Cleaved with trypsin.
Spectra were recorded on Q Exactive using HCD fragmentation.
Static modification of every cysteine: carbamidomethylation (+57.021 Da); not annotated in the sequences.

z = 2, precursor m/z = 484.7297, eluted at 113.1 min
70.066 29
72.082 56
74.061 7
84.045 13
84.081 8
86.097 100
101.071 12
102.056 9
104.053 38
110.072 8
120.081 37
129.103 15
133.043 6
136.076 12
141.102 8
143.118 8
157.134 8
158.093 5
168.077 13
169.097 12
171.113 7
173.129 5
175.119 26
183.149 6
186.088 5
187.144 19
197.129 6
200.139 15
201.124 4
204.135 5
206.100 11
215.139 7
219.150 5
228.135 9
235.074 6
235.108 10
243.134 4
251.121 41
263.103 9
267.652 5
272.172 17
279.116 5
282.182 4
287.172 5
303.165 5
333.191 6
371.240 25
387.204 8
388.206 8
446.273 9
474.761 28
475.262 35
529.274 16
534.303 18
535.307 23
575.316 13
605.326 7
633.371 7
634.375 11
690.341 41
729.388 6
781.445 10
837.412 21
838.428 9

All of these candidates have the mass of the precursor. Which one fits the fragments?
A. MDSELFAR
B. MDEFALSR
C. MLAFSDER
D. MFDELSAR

Chosen: D (MFDELSAR).

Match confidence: confident, 99%
Annotated peaks:
y1+: 175.119
y3+: 333.191
y4+: 446.273
y5+: 575.316
y6+: 690.341
y7+: 837.412
b2+: 279.116
y1-NH3+: 158.093
a2+: 251.121
Imm-E-H2O: 84.045
Imm-L/I: 86.097
Imm-E: 102.056
Imm-M: 104.053
Imm-F: 120.081